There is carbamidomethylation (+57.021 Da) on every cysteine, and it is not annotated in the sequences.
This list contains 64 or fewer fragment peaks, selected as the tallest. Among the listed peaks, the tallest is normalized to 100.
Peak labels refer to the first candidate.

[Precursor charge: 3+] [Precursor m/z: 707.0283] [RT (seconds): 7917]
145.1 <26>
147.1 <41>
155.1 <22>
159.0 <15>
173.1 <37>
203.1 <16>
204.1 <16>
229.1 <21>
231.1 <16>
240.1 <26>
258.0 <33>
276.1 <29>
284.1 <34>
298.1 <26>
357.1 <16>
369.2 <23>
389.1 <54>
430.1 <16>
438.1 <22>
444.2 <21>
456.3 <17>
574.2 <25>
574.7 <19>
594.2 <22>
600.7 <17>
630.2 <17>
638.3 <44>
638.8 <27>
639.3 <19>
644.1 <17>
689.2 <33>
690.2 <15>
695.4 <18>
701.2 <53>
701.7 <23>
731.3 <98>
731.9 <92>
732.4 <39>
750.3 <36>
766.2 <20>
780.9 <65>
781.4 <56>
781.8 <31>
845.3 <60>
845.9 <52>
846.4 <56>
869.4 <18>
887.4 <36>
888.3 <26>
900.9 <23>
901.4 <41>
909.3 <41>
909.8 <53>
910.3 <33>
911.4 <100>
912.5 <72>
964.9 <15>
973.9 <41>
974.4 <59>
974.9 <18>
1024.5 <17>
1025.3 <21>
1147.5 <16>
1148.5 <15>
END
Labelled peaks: 147.1 -> y1, 438.1 -> y4, 594.2 -> y6, 750.3 -> y8, 887.4 -> y9, 444.2 -> y9^2+, 1147.5 -> y11, 574.2 -> y11^2+, 638.3 -> y12^2+, 731.3 -> y13^2+, 780.9 -> y14^2+, 845.3 -> y15^2+, 909.8 -> y16^2+, 974.4 -> y17^2+, 1024.5 -> y18^2+, 173.1 -> b2, 430.1 -> b4, 155.1 -> b2-H2O, 284.1 -> b3-H2O, 145.1 -> a2, 701.2 -> precursor-H2O^3+, 159.0 -> immonium W, 888.3 -> y9 isotope
Rank 1: ATEQEVWQFLHGVGVYAGK
Confidence in the match: 0.99
Calculated monoisotopic mass: 2118.0534 Da; Error: +4.5 ppm; Matched intensity: 40%; Bond coverage: 13 of 18; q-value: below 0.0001; Neutral mass: 2118.063 Da

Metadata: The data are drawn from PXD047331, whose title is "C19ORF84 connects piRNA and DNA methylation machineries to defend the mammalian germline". The sample originates from Mus musculus. Protease: trypsin. Instrument used: Orbitrap Fusion Lumos. Fragmentation used: HCD. The fragment scans are low resolution (about ±0.5 m/z).